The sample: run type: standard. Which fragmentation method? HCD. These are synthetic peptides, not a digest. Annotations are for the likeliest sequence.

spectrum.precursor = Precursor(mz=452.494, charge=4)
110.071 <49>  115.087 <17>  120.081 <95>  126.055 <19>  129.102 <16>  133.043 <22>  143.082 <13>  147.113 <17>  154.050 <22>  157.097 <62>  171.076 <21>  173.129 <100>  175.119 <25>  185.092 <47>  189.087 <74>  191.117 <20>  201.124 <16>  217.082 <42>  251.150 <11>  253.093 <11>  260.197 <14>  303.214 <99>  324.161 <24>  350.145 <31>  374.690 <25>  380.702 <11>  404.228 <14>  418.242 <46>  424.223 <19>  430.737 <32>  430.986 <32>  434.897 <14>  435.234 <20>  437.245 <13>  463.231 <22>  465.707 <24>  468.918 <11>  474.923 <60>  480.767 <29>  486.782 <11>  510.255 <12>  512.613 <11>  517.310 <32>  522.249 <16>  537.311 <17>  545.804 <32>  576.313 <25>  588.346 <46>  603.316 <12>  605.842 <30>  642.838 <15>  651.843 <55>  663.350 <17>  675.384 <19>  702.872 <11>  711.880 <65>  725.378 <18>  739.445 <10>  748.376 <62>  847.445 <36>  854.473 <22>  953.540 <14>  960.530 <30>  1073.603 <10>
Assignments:
mz,ion
175.119,y1
303.214,y2
418.242,y3
517.310,y4
588.346,y5
748.376,y6
374.690,y6++
1073.603,y9
537.311,y9++
605.842,y10++
404.228,y10+++
663.350,y11++
711.880,y12++
474.923,y12+++
512.613,y13+++
430.737,y15++++
185.092,b2
847.445,b8
424.223,b8++
960.530,b9
480.767,b9++
702.872,y12-H2O++
157.097,a2
173.129,internal SL-CO
201.124,internal SL
251.150,internal HL
253.093,internal DH
350.145,internal PDH
463.231,internal LPDH
510.255,internal PSLPD
576.313,internal PDHLL
675.384,internal PDHLLV
110.071,immonium H
133.043,immonium C(cam)
430.986,y15++++ M+1
Best match: SPSLPDHLLVC(+57.02)AVDKR (0.99)
Modified residues: carbamidomethylation on C11; Intensity explained: 63%; Measured neutral mass: 1805.947 Da; Order taken from the database: none